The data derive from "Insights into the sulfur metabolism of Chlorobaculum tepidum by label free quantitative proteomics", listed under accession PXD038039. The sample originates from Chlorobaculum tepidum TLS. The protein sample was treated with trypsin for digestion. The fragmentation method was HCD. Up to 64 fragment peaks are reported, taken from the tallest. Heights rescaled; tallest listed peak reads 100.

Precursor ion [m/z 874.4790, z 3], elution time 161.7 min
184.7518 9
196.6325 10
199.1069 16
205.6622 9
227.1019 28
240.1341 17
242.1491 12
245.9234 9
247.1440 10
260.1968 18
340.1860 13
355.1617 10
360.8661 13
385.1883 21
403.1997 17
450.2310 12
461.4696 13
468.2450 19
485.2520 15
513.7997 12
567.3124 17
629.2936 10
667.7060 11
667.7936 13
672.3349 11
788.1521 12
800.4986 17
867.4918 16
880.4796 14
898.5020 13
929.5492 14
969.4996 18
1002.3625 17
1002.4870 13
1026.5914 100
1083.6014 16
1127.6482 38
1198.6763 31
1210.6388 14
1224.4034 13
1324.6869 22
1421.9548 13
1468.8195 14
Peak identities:
| m/z | ion |
|---|---|
| 1026.5914 | y_9 |
| 1127.6482 | y_10 |
| 1198.6763 | y_11 |
| 227.1019 | PE internal |
| 1324.6869 | b_12 |
| 385.1883 | b_3-H2O |
| 468.2450 | PELQ internal |
| 969.4996 | b_8 |
| 800.4986 | y_7 |
| 567.3124 | PELQV internal |
| 240.1341 | b_2 |
| 403.1997 | b_3 |
| 199.1069 | TP internal |
| 867.4918 | y_17-H2O^2+ |
| 485.2520 | b_8^2+ |
| 1468.8195 | y_14 |
| 1210.6388 | b_11 |
| 929.5492 | y_8 |
| 340.1860 | PEL internal |
| 513.7997 | y_9^2+ |
| 242.1491 | LQ internal |
| 629.2936 | b_5 |
Shortlist:
1) (pyro)-QKYPELQVIAGNVATPEAVRDLVK, probability 0.99
Mods: cyclisation to pyroglutamate on the N-terminus; Formula: C118H193N31O36; Share of listed intensity explained: 65%; From protein: Inosine-5'-monophosphate dehydrogenase (guaB, Q8KCW4); Organism: Chlorobaculum tepidum; Measured neutral mass: 2620.415 Da